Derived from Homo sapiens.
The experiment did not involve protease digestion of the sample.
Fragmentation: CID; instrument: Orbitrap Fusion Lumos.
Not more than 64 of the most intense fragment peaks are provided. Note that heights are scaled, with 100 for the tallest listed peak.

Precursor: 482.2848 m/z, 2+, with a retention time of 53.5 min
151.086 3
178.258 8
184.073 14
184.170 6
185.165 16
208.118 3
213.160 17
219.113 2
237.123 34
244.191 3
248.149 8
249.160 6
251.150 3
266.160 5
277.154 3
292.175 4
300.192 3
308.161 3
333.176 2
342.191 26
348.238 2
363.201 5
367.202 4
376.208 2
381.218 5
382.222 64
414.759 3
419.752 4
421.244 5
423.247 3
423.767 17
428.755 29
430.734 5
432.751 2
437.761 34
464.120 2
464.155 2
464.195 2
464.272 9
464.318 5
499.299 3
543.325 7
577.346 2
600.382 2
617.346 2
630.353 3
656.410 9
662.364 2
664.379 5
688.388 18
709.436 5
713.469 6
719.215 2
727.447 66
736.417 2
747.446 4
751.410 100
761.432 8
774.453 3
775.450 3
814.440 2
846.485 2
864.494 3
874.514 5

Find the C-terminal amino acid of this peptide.
Alanine, i.e. A.

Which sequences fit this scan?
VLSSRLAFA (confident, 99%)

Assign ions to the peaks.
185.165 → a2
213.160 → b2
219.113 → y2-18
237.123 → y2
300.192 → b3
308.161 → y3
367.202 → y7-18^2
376.208 → y7^2
421.244 → y4
428.755 → b8-18^2
432.751 → y8^2
437.761 → b8^2
543.325 → b5
577.346 → y5
656.410 → b6
664.379 → y6
709.436 → b7-18
727.447 → b7
751.410 → y7
846.485 → y8-18
864.494 → y8
874.514 → b8

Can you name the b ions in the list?
b2, b3, b5, b6, b7 and b8.

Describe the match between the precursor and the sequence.
The calculated m/z equals 482.2847; accordingly, the error equals +0.1 ppm.